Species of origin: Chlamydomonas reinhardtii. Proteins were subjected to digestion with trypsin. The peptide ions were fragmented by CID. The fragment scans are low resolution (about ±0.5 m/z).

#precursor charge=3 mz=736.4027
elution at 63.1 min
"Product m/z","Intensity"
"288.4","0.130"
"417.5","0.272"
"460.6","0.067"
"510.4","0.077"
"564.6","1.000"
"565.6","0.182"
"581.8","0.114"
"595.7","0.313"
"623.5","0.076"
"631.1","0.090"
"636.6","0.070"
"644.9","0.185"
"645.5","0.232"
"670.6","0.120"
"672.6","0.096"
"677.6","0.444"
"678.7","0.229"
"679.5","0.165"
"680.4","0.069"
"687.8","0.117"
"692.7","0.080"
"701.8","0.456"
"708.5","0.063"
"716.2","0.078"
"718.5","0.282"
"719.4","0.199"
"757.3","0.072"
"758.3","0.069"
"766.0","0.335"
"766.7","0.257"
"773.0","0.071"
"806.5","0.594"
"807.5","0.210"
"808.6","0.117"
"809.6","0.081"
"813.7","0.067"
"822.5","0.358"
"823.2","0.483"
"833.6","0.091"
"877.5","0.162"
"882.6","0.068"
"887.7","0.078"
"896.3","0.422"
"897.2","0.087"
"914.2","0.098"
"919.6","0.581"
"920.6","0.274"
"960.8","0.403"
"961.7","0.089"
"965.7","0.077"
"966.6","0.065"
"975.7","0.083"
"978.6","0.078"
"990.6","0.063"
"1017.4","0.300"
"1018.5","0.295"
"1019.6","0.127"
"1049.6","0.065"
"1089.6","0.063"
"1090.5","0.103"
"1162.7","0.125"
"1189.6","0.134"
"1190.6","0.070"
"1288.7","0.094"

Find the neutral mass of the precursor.
2206.186 Da. Working: subtract the proton mass 1.00728 from the m/z, then multiply by 3.

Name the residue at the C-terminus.
Arginine (R).

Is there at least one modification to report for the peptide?
No, nothing to report.

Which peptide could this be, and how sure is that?
AKLEDLYEQVVLELFELR
Match confidence: confident

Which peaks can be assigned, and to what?
564.6,y4
806.5,y6
919.6,y7
701.8,b12^2
677.6,y5
896.3,b15^2
960.8,b16^2
822.5,b14^2
766.0,b13^2
595.7,b10^2
1017.4,b17^2
920.6,y7 M+1
417.5,y3 or b7^2
678.7,y5 M+1
807.5,y6 M+1
644.9,b11^2
565.6,y4 M+1
1189.6,b10
288.4,y2
670.6,b6
1090.5,b9
1288.7,b11
833.6,b7
692.7,b12-H2O^2
623.5,y10^2
1190.6,b10 M+1
813.7,b14-H2O^2
460.6,y7^2

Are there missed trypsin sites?
Yes, 1; the enzyme did not cut after K2.

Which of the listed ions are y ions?
y2, y4, y5, y6, y7 and y10.

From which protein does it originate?
WD40 repeat-containing protein SMU1 (CHLRE_01g020400v5, A8HPU4), residues 71 to 88.

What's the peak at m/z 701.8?
The ion at m/z 701.8 is b12^2, corresponding to the first 12 residues (AKLEDLYEQVVL), charge 2+.